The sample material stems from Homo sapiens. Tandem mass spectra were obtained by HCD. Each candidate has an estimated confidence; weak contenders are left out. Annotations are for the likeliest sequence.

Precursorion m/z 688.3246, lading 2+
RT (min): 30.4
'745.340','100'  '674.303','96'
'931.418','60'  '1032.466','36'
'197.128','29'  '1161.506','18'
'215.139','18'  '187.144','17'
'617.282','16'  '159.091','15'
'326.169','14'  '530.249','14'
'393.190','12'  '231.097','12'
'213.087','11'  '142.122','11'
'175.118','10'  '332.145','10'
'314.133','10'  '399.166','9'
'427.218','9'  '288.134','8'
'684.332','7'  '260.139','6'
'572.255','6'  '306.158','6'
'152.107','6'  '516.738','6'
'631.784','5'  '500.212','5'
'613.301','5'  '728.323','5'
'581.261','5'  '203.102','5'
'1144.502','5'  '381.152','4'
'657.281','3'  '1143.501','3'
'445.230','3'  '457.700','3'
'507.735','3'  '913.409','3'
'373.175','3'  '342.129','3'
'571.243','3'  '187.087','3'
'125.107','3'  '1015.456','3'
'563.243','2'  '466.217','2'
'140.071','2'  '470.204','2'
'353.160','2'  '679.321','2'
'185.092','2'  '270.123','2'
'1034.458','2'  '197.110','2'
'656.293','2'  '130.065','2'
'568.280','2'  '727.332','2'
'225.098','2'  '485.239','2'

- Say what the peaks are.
  175.118 [y(1) +R], 306.158 [y(2) +M], 393.190 [y(3) +S], 530.249 [y(4) +H], 617.282 [y(5) +S], 674.303 [y(6) +G], 745.340 [y(7) +A], 373.175 [y(7)(2+)], 931.418 [y(8) +W], 466.217 [y(8)(2+)], 1032.466 [y(9) +T], 516.738 [y(9)(2+)], 1161.506 [y(10) +Q(deam)], 581.261 [y(10)(2+)], 631.784 [y(11)(2+) +T], 215.139 [b(2) +LT], 445.230 [b(4) +Q(deam)T], 656.293 [y(6)-H2O], 657.281 [y(6)-NH3], 727.332 [y(7)-H2O], 913.409 [y(8)-H2O], 457.700 [y(8)-NH3(2+)], 507.735 [y(9)-H2O(2+)], 1143.501 [y(10)-H2O], 572.255 [y(10)-H2O(2+)], 197.128 [b(2)-H2O], 326.169 [b(3)-H2O], 427.218 [b(4)-H2O], 613.301 [b(5)-H2O], 684.332 [b(6)-H2O], 187.144 [a(2)], 679.321 [precursor-H2O(2+)], 203.102 [TQ(deam)-CO internal], 213.087 [TQ(deam)-H2O internal], 225.098 [SH internal], 231.097 [TQ(deam) internal], 260.139 [TW-CO internal], 270.123 [TW-H2O internal], 288.134 [TW internal], 314.133 [TQ(deam)T-H2O internal], 332.145 [TQ(deam)T internal], 159.091 [imm(W)]

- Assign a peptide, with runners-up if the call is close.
  LTQ(deam)TWAGSHSMR (prob. 99%)

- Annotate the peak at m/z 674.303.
  That peak, m/z 674.303, is y(6): the last 6 residues (GSHSMR), charge 1+.